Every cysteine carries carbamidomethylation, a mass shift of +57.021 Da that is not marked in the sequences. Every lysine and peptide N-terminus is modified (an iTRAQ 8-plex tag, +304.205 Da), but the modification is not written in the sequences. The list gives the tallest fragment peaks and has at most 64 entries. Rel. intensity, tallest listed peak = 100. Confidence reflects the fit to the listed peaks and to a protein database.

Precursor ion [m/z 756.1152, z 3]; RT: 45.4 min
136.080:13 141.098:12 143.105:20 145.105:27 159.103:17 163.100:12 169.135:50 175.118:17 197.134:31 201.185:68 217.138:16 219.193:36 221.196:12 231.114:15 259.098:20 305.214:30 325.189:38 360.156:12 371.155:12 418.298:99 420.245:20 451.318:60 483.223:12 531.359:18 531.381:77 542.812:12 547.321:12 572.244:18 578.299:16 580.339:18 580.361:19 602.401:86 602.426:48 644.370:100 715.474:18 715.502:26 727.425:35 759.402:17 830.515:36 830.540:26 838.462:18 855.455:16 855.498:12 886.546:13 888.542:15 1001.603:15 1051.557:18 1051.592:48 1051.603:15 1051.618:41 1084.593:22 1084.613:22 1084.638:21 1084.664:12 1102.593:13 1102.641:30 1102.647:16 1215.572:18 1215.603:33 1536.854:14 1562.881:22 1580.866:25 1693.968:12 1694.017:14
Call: LLALDGNTLPVQFEK
ID confidence: very high, 99%
Modifications: only the fixed ones
Chemical formula: C90[13C]14H172N24[15N]2O29
Calculated monoisotopic mass: 2265.3194 Da
Matched intensity: 33%
Bond coverage: 12 of 14
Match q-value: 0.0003
Precursor neutral mass: 2265.324 Da
Order taken from the database: G6-N7, P10-V11
Matched peaks:
451.318	y1 +K
580.361	y2 +E
727.425	y3 +F
855.498	y4 +Q
1051.603	y6 +PV
418.298	b1 +L
531.381	b2 +L
602.426	b3 +A
715.502	b4 +L
830.540	b5 +D
1001.603	b7 +GN
1102.641	b8 +T
838.462	y4-NH3
1084.638	b8-H2O
325.189	PVQ internal
305.214	whole tag
Probably co-isolated: DGTVELLRPPPTIIPPFDDPTTGLR (4+), giving y1 175.118, y5 547.321, y6 644.370, y7 759.402, y11 1215.603

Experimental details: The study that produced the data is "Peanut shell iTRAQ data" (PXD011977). The sample is from Arachis hypogaea. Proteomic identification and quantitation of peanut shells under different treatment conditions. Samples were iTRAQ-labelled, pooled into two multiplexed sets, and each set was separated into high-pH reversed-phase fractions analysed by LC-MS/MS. Recorded for this sample: run type: fraction series; material: shell; extract: high-pH reversed-phase peptide fraction; itraq channels: mixed treatment conditions. The peptides come from proteins digested with trypsin. The mass spectrometer was TripleTOF 5600.